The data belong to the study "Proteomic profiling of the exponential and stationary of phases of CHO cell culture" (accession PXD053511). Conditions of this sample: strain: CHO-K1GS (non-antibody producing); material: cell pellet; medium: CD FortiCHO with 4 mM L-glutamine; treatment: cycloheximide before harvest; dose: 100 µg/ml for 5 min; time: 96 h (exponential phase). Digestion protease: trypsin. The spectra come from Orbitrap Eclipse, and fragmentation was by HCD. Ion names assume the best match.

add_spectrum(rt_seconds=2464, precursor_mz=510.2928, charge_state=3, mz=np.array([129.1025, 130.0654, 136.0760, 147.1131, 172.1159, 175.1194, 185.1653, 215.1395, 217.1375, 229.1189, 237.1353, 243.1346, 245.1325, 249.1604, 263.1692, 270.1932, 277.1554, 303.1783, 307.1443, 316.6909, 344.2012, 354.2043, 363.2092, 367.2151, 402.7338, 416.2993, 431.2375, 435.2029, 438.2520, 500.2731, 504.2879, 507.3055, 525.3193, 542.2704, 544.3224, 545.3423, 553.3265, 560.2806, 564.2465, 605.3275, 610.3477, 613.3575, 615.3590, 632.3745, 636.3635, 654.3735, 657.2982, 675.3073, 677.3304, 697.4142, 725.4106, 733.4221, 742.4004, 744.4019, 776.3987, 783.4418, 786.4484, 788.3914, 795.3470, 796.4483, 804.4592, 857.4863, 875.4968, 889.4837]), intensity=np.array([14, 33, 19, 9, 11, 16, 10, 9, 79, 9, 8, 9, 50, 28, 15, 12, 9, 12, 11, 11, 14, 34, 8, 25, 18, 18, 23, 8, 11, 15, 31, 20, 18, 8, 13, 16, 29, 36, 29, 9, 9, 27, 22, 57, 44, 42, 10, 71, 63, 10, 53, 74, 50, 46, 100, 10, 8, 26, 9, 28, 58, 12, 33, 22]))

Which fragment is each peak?
147.1131 is y(1) +K, 416.2993 is y(3) +LR, 545.3423 is y(4) +E, 632.3745 is y(5) +S, 316.6909 is y(5)²⁺, 733.4221 is y(6) +T, 367.2151 is y(6)²⁺, 804.4592 is y(7) +A, 402.7338 is y(7)²⁺, 875.4968 is y(8) +A, 438.2520 is y(8)²⁺, 270.1932 is b(2) +RI, 553.3265 is b(4) +PW, 654.3735 is b(5) +T, 725.4106 is b(6) +A, 363.2092 is b(6)²⁺, 796.4483 is b(7) +A, 129.1025 is y(1)-H2O, 786.4484 is y(7)-H2O, 857.4863 is y(8)-H2O, 175.1194 is b(3)-H2O²⁺, 636.3635 is b(5)-H2O, 354.2043 is b(6)-H2O²⁺, 697.4142 is a(6), 504.2879 is precursor-H2O³⁺, 215.1395 is int. EL-CO, 243.1346 is int. EL

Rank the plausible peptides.
#1 RIPWTAATSELRK - 99%

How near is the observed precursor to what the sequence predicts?
Computed m/z 510.2913, giving +2.9 ppm error.

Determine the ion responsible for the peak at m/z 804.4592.
Assignment for m/z 804.4592: y(7), i.e. the last 7 residues (ATSELRK), charge 1+.

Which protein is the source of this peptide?
SRA stem-loop-interacting RNA-binding protein, mitochondrial isoform X1 (Slirp, A0A9J7JPW5), residues 25 to 37.